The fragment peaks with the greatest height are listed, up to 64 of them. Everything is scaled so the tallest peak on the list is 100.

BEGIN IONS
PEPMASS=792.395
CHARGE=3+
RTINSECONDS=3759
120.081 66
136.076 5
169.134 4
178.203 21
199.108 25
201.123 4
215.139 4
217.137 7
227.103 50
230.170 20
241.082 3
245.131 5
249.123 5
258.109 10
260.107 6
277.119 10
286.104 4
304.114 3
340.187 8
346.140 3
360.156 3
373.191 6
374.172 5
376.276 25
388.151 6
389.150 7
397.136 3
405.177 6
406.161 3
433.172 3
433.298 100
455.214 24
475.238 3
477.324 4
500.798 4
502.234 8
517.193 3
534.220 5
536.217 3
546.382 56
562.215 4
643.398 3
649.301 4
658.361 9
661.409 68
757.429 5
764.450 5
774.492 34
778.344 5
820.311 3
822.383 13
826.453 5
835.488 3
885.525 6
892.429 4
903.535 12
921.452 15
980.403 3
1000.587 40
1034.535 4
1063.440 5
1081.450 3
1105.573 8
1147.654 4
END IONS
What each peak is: 376.276 (y1 +K(tmt)), 433.298 (y2 +G), 546.382 (y3 +L), 661.409 (y4 +D), 774.492 (y5 +I), 903.535 (y6 +E), 1000.587 (y7 +P), 500.798 (y7++), 1147.654 (y8 +F), 245.131 (b2 +IM), 373.191 (b3 +Q), 502.234 (b4 +E), 649.301 (b5 +F), 778.344 (b6 +E), 980.403 (b8 +SD), 1081.450 (b9 +T), 643.398 (y4-H2O), 885.525 (y6-H2O), 1063.440 (b9-H2O), 217.137 (a2), 199.108 (internal PE-CO), 227.103 (internal PE), 249.123 (internal TF), 258.109 (internal QE), 260.107 (internal MQ), 277.119 (internal EF), 286.104 (internal SDT-H2O), 304.114 (internal SDT), 340.187 (internal PEI), 374.172 (internal FPE), 388.151 (internal EFE-H2O), 389.150 (internal MQE), 405.177 (internal QEF), 406.161 (internal EFE), 455.214 (internal PEID), 534.220 (internal QEFE), 536.217 (internal MQEF), 120.081 (immonium F), 230.170 (whole tag)
Suggested sequence: IMQEFESDTFFPEIDLGK(tmt) [secure, 99%]
PTMs: a TMT 6/10/11-plex tag on K18
Chemical formula: C106[13C]4H164N21[15N]O34S
Bond coverage: 15 of 17
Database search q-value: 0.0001
Protein: Dihydrofolate reductase (Dhfr, P00375)

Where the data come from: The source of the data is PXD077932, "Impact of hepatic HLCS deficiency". Organism: Mus musculus. Recorded for this sample: run type: fraction series; material: liver; genotype: Hlcs floxed; time: 24 h fasted; tmt mix: eGFP-injected control and iCre-injected Hlcs liver knockout; fraction: 1. The sample was digested using trypsin. Mass spectrometer: Orbitrap Fusion Lumos. Fragmentation method: HCD.